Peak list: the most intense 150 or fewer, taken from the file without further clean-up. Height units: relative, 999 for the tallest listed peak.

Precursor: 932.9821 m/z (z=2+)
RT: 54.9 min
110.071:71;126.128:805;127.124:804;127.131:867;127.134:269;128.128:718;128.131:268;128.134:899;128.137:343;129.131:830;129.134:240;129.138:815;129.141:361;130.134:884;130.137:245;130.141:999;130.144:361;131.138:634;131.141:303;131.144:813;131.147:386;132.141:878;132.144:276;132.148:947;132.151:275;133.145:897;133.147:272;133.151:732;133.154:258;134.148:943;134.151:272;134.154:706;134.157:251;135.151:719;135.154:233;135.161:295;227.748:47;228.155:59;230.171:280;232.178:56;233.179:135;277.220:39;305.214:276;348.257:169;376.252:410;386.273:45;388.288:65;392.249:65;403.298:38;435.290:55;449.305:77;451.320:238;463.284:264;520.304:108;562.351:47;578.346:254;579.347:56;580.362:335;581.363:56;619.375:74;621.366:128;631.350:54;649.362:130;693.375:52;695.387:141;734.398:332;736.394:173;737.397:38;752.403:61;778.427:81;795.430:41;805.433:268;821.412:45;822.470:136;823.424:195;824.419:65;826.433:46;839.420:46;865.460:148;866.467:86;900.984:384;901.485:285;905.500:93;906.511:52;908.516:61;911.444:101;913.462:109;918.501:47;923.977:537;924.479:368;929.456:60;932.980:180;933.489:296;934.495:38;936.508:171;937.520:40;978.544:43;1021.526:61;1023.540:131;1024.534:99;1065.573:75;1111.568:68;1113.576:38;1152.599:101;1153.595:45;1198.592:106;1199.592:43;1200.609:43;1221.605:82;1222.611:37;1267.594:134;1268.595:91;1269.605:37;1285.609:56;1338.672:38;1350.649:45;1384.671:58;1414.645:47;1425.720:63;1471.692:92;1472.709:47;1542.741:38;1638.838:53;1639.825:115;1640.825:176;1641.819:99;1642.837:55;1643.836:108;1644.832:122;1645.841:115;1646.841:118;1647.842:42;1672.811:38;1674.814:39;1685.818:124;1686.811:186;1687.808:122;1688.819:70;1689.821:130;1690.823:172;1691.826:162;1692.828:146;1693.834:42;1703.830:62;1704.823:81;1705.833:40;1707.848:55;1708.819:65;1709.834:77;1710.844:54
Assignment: [TMTpro]-ASWSSLSM[Oxidation]DEK[TMTpro]
Match probability: 99%
Other candidates: none
PTMs: a TMTpro tag on the N-terminus, oxidation on M8 and a TMTpro tag on K11; Theoretical neutral mass: 1863.9534 Da; Precursor error: -2.0 ppm; Cleavages seen: 10 of 10; Protein: Cytochrome c oxidase subunit 4 isoform 1, mitochondrial (COX4I1, P13073); Organism: Homo sapiens
Matched peaks:
| m/z | ion |
|---|---|
| 126.128 | tag reporter |
| 127.124 | tag reporter |
| 127.131 | tag reporter |
| 127.134 | tag reporter |
| 128.128 | tag reporter |
| 128.131 | tag reporter |
| 128.134 | tag reporter |
| 128.137 | tag reporter |
| 129.131 | tag reporter |
| 129.134 | tag reporter |
| 129.138 | tag reporter |
| 129.141 | tag reporter |
| 130.134 | tag reporter |
| 130.137 | tag reporter |
| 130.141 | tag reporter |
| 130.144 | tag reporter |
| 131.138 | tag reporter |
| 131.141 | tag reporter |
| 131.144 | tag reporter |
| 131.147 | tag reporter |
| 132.141 | tag reporter |
| 132.144 | tag reporter |
| 132.148 | tag reporter |
| 132.151 | tag reporter |
| 133.145 | tag reporter |
| 133.147 | tag reporter |
| 133.151 | tag reporter |
| 133.154 | tag reporter |
| 134.148 | tag reporter |
| 134.151 | tag reporter |
| 134.154 | tag reporter |
| 134.157 | tag reporter |
| 135.151 | tag reporter |
| 135.154 | tag reporter |
| 135.161 | tag reporter |
| 305.214 | cleaved tag |
| 348.257 | a1 |
| 376.252 | b1 |
| 435.290 | a2 |
| 451.320 | y1 |
| 463.284 | b2 |
| 562.351 | y2-18 |
| 580.362 | y2 |
| 581.363 | y2 13C |
| 621.366 | a3 |
| 631.350 | b3-18 |
| 649.362 | b3 |
| 695.387 | y3 |
| 736.394 | b4 |
| 737.397 | b4 13C |
| 778.427 | y4-64 |
| 795.430 | a5 |
| 823.424 | b5 |
| 865.460 | y5-64 |
| 866.467 | y5-64 13C |
| 900.984 | precursor-64^2+ |
| 901.485 | precursor-64^2+ 13C |
| 908.516 | a6 |
| 911.444 | y5-18 |
| 918.501 | b6-18 |
| 923.977 | precursor-18^2+ |
| 924.479 | precursor-18^2+ 13C |
| 929.456 | y5 |
| 932.980 | precursor^2+ |
| 933.489 | precursor^2+ 13C |
| 936.508 | b6 |
| 978.544 | y6-64 |
| 1023.540 | b7 |
| 1065.573 | y7-64 |
| 1111.568 | y7-18 |
| 1152.599 | y8-64 |
| 1153.595 | y8-64 13C |
| 1198.592 | y8-18 |
| 1199.592 | y8-18 13C |
| 1221.605 | b9-64 |
| 1222.611 | b9-64 13C |
| 1267.594 | b9-18 |
| 1268.595 | b9-18 13C |
| 1269.605 | b9-18 13C2 |
| 1285.609 | b9 |
| 1350.649 | b10-64 |
| 1384.671 | y9-18 |
| 1414.645 | b10 |
| 1425.720 | y10-64 |
| 1471.692 | y10-18 |

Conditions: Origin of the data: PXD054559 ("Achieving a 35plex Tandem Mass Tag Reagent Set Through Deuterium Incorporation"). Sample source (organism): Homo sapiens. Recorded for this sample: material: cells. The peptides result from digestion with trypsin. Frag. method: HCD.